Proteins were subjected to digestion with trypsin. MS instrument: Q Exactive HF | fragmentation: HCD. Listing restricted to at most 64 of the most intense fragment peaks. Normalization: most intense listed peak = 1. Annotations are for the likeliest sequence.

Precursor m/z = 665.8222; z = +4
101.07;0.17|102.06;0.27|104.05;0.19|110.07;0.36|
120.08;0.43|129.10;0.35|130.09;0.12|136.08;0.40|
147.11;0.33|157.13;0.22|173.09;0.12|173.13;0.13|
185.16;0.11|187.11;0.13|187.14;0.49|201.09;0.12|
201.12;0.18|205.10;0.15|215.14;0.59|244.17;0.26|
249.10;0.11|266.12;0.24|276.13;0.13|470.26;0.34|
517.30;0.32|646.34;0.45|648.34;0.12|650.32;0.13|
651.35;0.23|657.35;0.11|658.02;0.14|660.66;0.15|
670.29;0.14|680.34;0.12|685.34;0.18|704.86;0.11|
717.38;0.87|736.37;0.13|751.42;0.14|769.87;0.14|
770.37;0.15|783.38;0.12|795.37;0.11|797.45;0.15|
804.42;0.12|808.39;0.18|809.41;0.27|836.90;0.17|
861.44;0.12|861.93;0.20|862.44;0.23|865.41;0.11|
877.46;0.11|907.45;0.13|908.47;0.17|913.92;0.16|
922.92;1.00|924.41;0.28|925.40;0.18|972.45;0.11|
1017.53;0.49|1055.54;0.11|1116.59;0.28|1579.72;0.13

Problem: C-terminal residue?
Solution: Lysine, i.e. K.

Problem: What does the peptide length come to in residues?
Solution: It has 23 residues.

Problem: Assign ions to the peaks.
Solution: 101.07 imm Q, 102.06 imm E, 104.05 imm M, 110.07 imm H, 120.08 imm F, 129.10 y1-H2O+, 130.09 y1-NH3+, 147.11 y1+, 173.09 internal AT, 201.09 internal AE, 249.10 b2-NH3+, 266.12 b2+, 276.13 internal QF, 517.30 y4+, 646.34 y5+, 670.29 b5+, 685.34 b11++, 717.38 y6+, 770.37 b13-H2O++, 783.38 b6+, 809.41 y15++, 836.90 b14++, 865.41 b15++, 913.92 b16-H2O++, 922.92 b16++, 972.45 b17++

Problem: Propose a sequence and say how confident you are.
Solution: HQFQELMERVATSDGDVAELQEK (confidence 0.99)

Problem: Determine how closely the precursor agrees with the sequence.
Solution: The error is +1.8 ppm, given a calculated m/z of 665.8210.

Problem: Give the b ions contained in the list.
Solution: b2, b5, b6, b11, b14, b15, b16 and b17.

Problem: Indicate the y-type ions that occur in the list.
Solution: y1, y4, y5, y6 and y15.

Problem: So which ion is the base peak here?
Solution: m/z 922.92, ion b16++, the first 16 residues (HQFQELMERVATSDGD), charge 2+.